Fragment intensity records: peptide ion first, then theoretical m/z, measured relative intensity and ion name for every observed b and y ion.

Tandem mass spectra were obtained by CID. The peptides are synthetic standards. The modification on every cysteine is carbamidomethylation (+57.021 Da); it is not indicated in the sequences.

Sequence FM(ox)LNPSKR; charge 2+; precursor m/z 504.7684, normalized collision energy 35
175.119 = 77 "y1"
244.153 = 11 "y4++"
295.111 = 284 "b2"
301.174 = 8 "y5++"
303.214 = 24 "y2"
357.716 = 60 "y6++"
390.246 = 54 "y3"
408.195 = 108 "b3"
417.713 = 5 "b7++"
431.234 = 241 "y7++"
487.299 = 868 "y4"
522.238 = 121 "b4"
601.342 = 460 "y5"
619.291 = 11 "b5"
706.323 = 19 "b6"
714.426 = 999 "y6"
834.418 = 56 "b7"
861.461 = 17 "y7"

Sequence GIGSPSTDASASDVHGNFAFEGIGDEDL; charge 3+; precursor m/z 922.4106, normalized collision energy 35
315.166 = 54 "b4"
376.171 = 48 "y3"
412.219 = 11 "b5"
491.198 = 63 "y4"
499.251 = 10 "b6"
548.220 = 771 "y5"
600.299 = 33 "b7"
661.304 = 242 "y6"
715.326 = 61 "b8"
718.325 = 855 "y7"
720.323 = 82 "b16++"
777.345 = 193 "b17++"
786.363 = 6 "b9"
810.370 = 58 "y15++"
847.368 = 999 "y8"
867.884 = 257 "y16++"
873.395 = 272 "b10"
911.400 = 377 "y17++"
944.432 = 87 "b11"
946.919 = 79 "y18++"
959.932 = 655 "b20++"
990.435 = 38 "y19++"
994.436 = 577 "y9"
1025.953 = 564 "y20++"
1031.464 = 38 "b12"
1065.474 = 171 "y10"
1083.467 = 135 "y21++"
1138.017 = 232 "b24++"
1146.491 = 45 "b13"
1195.530 = 355 "b25++"
1212.542 = 44 "y11"
1226.033 = 517 "y24++"
1245.559 = 66 "b14"
1269.549 = 36 "y25++"
1326.585 = 36 "y12"
1383.606 = 42 "y13"
1520.665 = 14 "y14"
1619.734 = 14 "y15"
1979.862 = 4 "y19"

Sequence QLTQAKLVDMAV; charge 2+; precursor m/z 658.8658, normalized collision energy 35
189.123 = 14 "y2"
242.150 = 37 "b2"
320.164 = 21 "y3"
343.198 = 24 "b3"
388.223 = 26 "y7++"
392.240 = 5 "b7++"
435.191 = 88 "y4"
471.256 = 125 "b4"
499.287 = 56 "b9++"
534.259 = 41 "y5"
538.294 = 31 "y10++"
542.293 = 251 "b5"
564.808 = 224 "b10++"
600.326 = 999 "b11++"
647.343 = 27 "y6"
670.388 = 38 "b6"
775.438 = 68 "y7"
783.472 = 46 "b7"
846.475 = 69 "y8"
882.541 = 254 "b8"
974.534 = 43 "y9"
997.568 = 73 "b9"
1075.582 = 125 "y10"
1128.608 = 100 "b10"
1199.645 = 16 "b11"